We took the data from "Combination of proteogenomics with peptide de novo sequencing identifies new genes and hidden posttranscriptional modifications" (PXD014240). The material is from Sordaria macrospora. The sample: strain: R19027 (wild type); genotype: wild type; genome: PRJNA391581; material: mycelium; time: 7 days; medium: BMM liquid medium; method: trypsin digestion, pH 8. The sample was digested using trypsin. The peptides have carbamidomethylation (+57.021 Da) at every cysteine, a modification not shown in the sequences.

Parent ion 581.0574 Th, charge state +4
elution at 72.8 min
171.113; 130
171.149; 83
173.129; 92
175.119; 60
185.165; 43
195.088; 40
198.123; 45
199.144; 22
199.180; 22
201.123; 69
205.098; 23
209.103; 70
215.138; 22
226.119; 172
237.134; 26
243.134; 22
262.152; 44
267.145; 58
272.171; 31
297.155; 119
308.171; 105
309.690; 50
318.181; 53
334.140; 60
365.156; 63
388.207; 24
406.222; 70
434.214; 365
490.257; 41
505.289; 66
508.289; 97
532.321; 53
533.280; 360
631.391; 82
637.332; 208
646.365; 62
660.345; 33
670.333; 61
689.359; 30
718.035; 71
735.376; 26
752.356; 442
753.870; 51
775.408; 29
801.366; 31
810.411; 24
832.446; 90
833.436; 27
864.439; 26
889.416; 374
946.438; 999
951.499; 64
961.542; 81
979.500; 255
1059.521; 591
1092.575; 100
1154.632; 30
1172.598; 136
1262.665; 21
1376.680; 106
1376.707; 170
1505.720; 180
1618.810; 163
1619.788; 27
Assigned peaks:
- 175.119: y1
- 262.152: y2
- 508.289: y4
- 637.332: y5
- 752.356: y6
- 889.416: y7
- 946.438: y8
- 1059.521: y9
- 1172.598: y10
- 660.345: y11²⁺
- 1376.707: y12
- 1505.720: y13
- 1618.810: y14
- 171.113: b2
- 1262.665: b12
- 195.088: internal GH
- 198.123: internal PQ-CO
- 205.098: internal GF
- 209.103: internal AH
- 215.138: internal IE-CO
- 226.119: internal PQ
- 237.134: internal HV
- 243.134: internal IE
- 297.155: internal PQA
- 308.171: internal AHV
- 318.181: internal GFL
- 334.140: internal EGF
- 434.214: internal PQAH
- 533.280: internal PQAHV
- 646.365: internal PQAHVI
Best candidate: GIPQAHVIEGFLLGHDEFVSR
Assignment confidence: 0.99
Runners-up: nothing close
Mods: none
Monoisotopic mass: 2320.1964 Da
Precursor mass error: +1.8 ppm
Matched intensity: 72%
Species: Sordaria macrospora
Measured neutral mass: 2320.200 Da